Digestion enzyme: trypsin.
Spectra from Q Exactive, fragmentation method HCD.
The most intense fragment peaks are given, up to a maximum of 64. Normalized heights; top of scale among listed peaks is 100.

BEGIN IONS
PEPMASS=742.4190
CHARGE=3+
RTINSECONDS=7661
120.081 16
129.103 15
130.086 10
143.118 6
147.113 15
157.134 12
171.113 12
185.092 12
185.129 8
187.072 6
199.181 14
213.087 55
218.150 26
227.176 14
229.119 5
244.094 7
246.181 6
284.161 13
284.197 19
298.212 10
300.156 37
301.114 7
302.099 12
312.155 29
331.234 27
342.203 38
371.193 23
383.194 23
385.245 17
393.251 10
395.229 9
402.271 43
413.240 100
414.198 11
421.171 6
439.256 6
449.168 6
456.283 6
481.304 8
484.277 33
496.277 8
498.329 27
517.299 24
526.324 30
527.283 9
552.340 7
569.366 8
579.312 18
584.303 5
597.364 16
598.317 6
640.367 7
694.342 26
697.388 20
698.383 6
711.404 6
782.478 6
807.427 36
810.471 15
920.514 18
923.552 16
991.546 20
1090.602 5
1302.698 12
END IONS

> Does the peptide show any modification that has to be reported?
No, there is none to report.

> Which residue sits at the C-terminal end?
Lysine [K].

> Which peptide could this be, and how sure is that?
VALIDQGLIPDVAILDADFVK [99%]

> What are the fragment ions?
immonium F = 120.081 | y1-H2O = 129.103 | y1-NH3 = 130.086 | a2 = 143.118 | y1 = 147.113 | b2 = 171.113 | y2 = 246.181 | b3 = 284.197 | int(ALI) = 298.212 | int(LDA) = 300.156 | int(DQG) = 301.114 | int(DAD) = 302.099 | int(PDV) = 312.155 | int(LID) = 342.203 | int(PDVA) = 383.194 | y3 = 393.251 | int(ALID) = 413.240 | int(IDQG) = 414.198 | int(LIPD) = 439.256 | int(DADF) = 449.168 | y9^2 = 496.277 | y5 = 579.312 | b6 = 640.367 | y6 = 694.342 | b7 = 697.388 | a8 = 782.478 | y7 = 807.427 | b8 = 810.471 | y8 = 920.514 | b9 = 923.552 | y9 = 991.546 | y12 = 1302.698